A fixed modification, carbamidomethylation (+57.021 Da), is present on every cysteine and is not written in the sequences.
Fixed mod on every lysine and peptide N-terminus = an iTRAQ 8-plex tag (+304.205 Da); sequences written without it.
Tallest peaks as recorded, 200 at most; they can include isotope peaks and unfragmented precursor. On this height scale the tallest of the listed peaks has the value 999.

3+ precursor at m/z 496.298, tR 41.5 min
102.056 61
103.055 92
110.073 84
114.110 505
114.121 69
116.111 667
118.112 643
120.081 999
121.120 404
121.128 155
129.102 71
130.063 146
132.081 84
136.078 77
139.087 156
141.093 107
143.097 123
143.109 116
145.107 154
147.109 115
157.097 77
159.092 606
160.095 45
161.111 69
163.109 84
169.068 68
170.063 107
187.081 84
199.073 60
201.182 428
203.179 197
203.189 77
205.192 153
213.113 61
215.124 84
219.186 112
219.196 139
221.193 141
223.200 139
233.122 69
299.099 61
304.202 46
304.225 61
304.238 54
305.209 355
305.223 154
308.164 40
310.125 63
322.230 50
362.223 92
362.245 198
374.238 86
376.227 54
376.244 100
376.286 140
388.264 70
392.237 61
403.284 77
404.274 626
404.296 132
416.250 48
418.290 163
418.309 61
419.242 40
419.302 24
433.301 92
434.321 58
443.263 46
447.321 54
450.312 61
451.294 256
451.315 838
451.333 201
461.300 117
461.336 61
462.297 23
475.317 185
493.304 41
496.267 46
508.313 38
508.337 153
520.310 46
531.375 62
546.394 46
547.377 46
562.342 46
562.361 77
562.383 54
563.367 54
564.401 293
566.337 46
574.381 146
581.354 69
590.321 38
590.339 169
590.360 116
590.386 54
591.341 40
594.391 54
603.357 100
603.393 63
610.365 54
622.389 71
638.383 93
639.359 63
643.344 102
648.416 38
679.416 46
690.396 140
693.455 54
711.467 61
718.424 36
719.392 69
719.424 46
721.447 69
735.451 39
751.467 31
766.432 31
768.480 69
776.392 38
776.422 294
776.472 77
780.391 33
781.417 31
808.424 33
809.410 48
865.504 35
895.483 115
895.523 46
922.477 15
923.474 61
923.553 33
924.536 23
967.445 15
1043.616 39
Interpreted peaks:
- 451.315: y1
- 116.111: reporter ion
- 118.112: reporter ion
- 404.274: b1
- 159.092: Imm-W
- 114.110: reporter ion
- 121.120: reporter ion
- 305.209: tag ion
- 776.422: b4
- 564.401: y2
- 376.286: a1
- 590.360: b2
- 562.361: a2
- 114.121: reporter ion
- 719.392: b3
- 768.480: y4
- 711.467: y3
- 923.474: b5
- 693.455: y3-H2O
- 563.367: a2+i
- 376.227: y4-NH3^2
- 547.377: y2-NH3
- 160.095: Imm-W+i
- 751.467: y4-NH3
ID: VWEGFIK 99%
Modifications: only the fixed ones | Monoisotopic mass: 1485.8805 Da | Explained intensity: 38% | Backbone bonds with an ion: 6 of 6 | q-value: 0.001 | From protein: Symplekin (SYMPK, A0ABI8AIY9) | Location: 1034-1040 | Organism: Felis catus | Order taken from the database: none

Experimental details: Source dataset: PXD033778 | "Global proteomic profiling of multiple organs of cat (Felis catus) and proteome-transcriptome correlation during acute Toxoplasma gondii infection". The sample was sourced from Felis catus. The sample: time: 7 days post-infection. Protease for the digest: trypsin. The measurements were made on TripleTOF 5600.